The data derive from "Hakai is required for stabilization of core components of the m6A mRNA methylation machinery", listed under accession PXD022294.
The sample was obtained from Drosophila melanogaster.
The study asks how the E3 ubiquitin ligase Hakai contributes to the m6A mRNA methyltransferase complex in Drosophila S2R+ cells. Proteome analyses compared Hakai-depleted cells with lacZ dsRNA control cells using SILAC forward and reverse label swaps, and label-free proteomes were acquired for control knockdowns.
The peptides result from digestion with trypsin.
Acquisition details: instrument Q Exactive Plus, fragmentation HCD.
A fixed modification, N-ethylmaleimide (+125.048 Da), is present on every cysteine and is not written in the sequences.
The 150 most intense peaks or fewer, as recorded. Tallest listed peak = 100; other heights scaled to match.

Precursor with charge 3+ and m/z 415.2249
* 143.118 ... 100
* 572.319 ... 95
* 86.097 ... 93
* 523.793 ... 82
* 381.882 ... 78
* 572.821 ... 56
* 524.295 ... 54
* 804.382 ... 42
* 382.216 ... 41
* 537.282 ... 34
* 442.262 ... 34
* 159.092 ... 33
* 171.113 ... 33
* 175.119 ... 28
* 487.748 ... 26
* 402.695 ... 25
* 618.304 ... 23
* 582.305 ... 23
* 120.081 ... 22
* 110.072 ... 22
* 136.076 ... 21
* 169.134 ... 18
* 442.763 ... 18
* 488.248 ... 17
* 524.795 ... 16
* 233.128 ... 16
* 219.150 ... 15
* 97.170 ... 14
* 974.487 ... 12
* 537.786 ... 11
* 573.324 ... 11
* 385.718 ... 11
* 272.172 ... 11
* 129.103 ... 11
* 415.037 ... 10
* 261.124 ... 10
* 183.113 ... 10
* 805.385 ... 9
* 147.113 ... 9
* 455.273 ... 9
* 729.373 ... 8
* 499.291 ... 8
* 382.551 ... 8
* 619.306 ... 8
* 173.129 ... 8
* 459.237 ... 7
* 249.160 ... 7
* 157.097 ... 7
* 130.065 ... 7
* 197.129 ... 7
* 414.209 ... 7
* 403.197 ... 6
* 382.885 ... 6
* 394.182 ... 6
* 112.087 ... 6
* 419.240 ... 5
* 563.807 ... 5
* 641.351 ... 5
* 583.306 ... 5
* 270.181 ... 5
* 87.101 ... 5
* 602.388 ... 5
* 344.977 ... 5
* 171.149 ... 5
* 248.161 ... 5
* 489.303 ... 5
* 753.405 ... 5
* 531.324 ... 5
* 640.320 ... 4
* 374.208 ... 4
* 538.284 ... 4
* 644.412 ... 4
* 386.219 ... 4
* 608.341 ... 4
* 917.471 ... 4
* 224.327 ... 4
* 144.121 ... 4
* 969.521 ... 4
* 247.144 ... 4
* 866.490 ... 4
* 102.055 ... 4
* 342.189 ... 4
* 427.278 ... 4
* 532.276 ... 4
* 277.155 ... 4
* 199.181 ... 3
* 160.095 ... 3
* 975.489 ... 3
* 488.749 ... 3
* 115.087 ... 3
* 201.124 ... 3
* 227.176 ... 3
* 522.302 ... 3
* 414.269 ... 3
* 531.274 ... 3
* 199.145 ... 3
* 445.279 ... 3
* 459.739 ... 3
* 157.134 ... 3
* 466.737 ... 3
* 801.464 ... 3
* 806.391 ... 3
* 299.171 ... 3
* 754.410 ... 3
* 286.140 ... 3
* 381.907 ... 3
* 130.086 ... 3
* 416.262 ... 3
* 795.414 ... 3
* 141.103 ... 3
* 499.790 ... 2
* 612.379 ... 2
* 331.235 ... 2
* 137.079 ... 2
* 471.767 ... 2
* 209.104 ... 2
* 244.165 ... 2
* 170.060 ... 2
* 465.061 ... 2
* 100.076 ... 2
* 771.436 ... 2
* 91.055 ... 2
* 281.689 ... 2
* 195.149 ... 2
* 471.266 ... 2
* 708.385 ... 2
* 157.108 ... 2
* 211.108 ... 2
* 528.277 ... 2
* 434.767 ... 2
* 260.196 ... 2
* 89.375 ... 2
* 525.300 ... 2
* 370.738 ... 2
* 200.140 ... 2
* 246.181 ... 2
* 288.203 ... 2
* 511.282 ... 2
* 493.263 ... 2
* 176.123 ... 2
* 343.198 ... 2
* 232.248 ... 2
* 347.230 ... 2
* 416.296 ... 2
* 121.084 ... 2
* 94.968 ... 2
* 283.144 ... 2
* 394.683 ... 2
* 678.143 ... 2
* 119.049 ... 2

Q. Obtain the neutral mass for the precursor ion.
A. It comes to 1242.653 Da, via (m/z − 1.00728) × 3.

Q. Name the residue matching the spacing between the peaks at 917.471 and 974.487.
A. Delta = 57.016; match: glycine (G) (residue mass 57.021).

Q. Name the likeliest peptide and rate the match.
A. AVVGIWSCKR
Assignment confidence: 99%
Other candidates: nothing close

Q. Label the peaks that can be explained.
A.
* 86.097 = immonium L/I
* 87.101 = immonium L/I+i
* 112.087 = immonium R-NH3
* 143.118 = a2
* 144.121 = a2+i
* 157.108 = y1-H2O
* 159.092 = immonium W
* 160.095 = immonium W+i
* 171.113 = b2
* 175.119 = y1
* 176.123 = y1+i
* 270.181 = b3
* 394.182 = y5-NH3^2
* 394.683 = y5-NH3^2+i
* 402.695 = y5^2
* 403.197 = y5^2+i
* 459.237 = y6^2
* 459.739 = y6^2+i
* 487.748 = y7^2
* 488.248 = y7^2+i
* 488.749 = y7^2+2i
* 528.277 = y8-H2O^2
* 531.274 = y3
* 537.282 = y8^2
* 537.786 = y8^2+i
* 538.284 = y8^2+2i
* 618.304 = y4
* 619.306 = y4+i
* 804.382 = y5
* 805.385 = y5+i
* 806.391 = y5+2i
* 917.471 = y6
* 974.487 = y7
* 975.489 = y7+i

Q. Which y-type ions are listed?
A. y1, y3, y4, y5, y6, y7 and y8.

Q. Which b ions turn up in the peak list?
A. b2 and b3.